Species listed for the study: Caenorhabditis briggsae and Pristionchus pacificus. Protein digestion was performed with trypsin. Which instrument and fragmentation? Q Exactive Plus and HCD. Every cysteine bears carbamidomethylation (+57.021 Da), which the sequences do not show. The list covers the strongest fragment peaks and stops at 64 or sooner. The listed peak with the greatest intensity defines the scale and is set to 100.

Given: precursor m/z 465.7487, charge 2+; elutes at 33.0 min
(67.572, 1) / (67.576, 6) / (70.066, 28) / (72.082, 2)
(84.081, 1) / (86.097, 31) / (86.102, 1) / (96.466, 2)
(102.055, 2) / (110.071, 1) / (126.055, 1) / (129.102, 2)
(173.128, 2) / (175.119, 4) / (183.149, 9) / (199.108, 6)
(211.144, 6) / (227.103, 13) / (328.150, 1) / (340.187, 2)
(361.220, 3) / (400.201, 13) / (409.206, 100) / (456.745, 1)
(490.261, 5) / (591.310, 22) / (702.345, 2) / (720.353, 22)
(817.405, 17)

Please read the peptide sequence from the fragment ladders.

The precursor at m/z 465.7487 with charge 2+ has a neutral mass of 929.483 Da.

Beginning at water plus a proton (19.018), read the y ions from the C-terminus:
y1 175.119: +156.101 = R
y3 361.220: +186.101 = a mass that would fit S + V
y4 490.261: +129.041 = E
y5 591.310: +101.049 = T
y6 720.353: +129.043 = E
y7 817.405: +97.052 = P
Between the last y ion and the whole peptide (MH+): 113.09 = L/I

b ions: N-terminus first, starting mass one proton (1.007):
b2 211.144: +210.137 = a mass that would fit L/I + P
b3 340.187: +129.043 = E

What the steps support is LPETE[186.101 Da]R; they leave the rest open. Leu and Ile weigh the same, so both are written L.

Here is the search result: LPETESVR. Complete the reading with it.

SV accounts for the 186.101 gap (calc. 186.100).
The whole peptide comes to 929.482 Da, against 929.483 measured.

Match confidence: firm
Explained peaks:
409.21 y(7)(2+)
86.10 immonium L/I
70.07 immonium P
720.35 y(6)
591.31 y(5)
817.41 y(7)
227.10 internal PE
400.20 y(7)-18(2+)
183.15 a(2)
199.11 internal PE-28
211.14 b(2)
490.26 y(4)
175.12 y(1)
361.22 y(3)
702.35 y(6)-18
102.06 immonium E
340.19 b(3)
72.08 immonium V
328.15 internal PET
456.75 precursor-18(2+)